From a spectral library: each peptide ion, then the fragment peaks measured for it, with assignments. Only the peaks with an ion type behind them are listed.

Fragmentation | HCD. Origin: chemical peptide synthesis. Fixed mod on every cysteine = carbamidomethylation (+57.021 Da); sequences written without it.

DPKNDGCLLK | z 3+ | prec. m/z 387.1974
```
    129.10; 1.00 "y1-18"
    130.09; 0.53 "y1-17"
    133.04; 0.23 "imm(C(cam))"
    147.11; 0.80 "y1"
    185.09; 0.19 "a2"
    187.14; 0.05 "y3^2+"
    199.18; 0.16 "LL-28 internal"
    213.09; 0.05 "b2"
    218.06; 0.08 "GC internal"
    226.15; 0.13 "PK internal"
    227.18; 0.05 "LL internal"
    228.12; 0.05 "b4^2+"
    230.08; 0.04 "ND internal"
    242.19; 0.09 "y2-18"
    246.13; 0.20 "CL-28 internal"
    260.20; 0.61 "y2"
    274.12; 0.18 "CL internal"
    285.63; 0.05 "b5^2+"
    305.13; 0.04 "b6-18^2+"
    314.14; 0.07 "b6^2+"
    323.17; 0.06 "b3-18"
    331.14; 0.08 "GCL internal"
    340.20; 0.09 "PKN internal"
    341.18; 0.07 "b3"
    358.17; 0.04 "KND internal"
    373.28; 0.38 "y3"
    415.19; 0.04 "KNDG internal"
    455.22; 0.19 "b4"
    465.74; 0.04 "y8-17^2+"
    474.25; 0.07 "y8^2+"
    512.25; 0.09 "PKNDG internal"
    516.29; 0.07 "y4-17"
    522.78; 0.04 "y9^2+"
    533.31; 0.23 "y4"
    590.33; 0.14 "y5"
    609.26; 0.04 "b6-18"
    610.25; 0.04 "b6-17"
    627.27; 0.11 "b6"
    672.28; 0.06 "PKNDGC internal"
    705.36; 0.04 "y6"
    819.40; 0.10 "y7"
```
Confidence: 99%